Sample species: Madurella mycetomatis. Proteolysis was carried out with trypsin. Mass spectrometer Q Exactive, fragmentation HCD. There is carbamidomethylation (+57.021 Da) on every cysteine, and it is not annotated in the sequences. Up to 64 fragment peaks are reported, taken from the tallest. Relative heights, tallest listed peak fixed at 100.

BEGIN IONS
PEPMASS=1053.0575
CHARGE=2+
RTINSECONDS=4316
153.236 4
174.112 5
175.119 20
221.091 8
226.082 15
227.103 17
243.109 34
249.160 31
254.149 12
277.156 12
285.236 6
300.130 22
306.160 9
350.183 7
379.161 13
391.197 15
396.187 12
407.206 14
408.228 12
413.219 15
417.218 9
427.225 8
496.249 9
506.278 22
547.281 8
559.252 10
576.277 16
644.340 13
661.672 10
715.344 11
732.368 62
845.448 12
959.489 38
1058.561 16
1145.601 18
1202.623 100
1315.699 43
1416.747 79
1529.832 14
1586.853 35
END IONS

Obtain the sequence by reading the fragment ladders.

The precursor, m/z 1053.0575 with charge state 2+, has neutral mass 2104.100 Da.

y ladder (C-terminus first), start = water + proton (19.018):
y1 175.119: +156.101 = R
y2 306.160: +131.041 = M
y3 407.206: +101.046 = T
y4 506.278: +99.072 = V
y6 732.368: +226.090 = tentatively E + P, order unknown
y7 845.448: +113.080 = L/I
y8 959.489: +114.041 = N
y9 1058.561: +99.072 = V
y10 1145.601: +87.040 = S
y11 1202.623: +57.022 = G
y12 1315.699: +113.076 = L/I
y13 1416.747: +101.048 = T
y14 1529.832: +113.085 = L/I
y15 1586.853: +57.021 = G
MH+ - last y ion: 518.25 = residues left unassigned

We read the b series from the N-terminus, starting from a proton (1.007):
b2 277.156: +276.149 = tentatively L/I + Y, order unknown
b3 391.197: +114.041 = N
b5 576.277: +185.080 = tentatively A + N, or G + Q, order unknown

Across the two ladders, b 391.197 to the complement of y 1586.853: 128.06 = Q

From these steps alone: (276.149 Da)NQGLTLGSVNL(226.090 Da)VTMR. L stands for leucine or isoleucine, which have the same mass.

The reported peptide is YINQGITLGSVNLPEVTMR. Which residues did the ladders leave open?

YI weighs 276.147, for the gap of 276.149.
PE weighs 226.095, for the gap of 226.090.
Total: 2104.099 Da calculated, 2104.100 Da from the precursor.

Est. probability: 99%
Peak assignments: y1 at 175.119 | int(PE) at 227.103 | int(NQ) at 243.109 | a2 at 249.160 | b2 at 277.156 | int(NQG) at 300.130 | y2 at 306.160 | b3 at 391.197 | y3 at 407.206 | y4 at 506.278 | b5-NH3 at 559.252 | b5 at 576.277 | y6-NH3 at 715.344 | y6 at 732.368 | y7 at 845.448 | y8 at 959.489 | y9 at 1058.561 | y10 at 1145.601 | y11 at 1202.623 | y12 at 1315.699 | y13 at 1416.747 | y14 at 1529.832 | y15 at 1586.853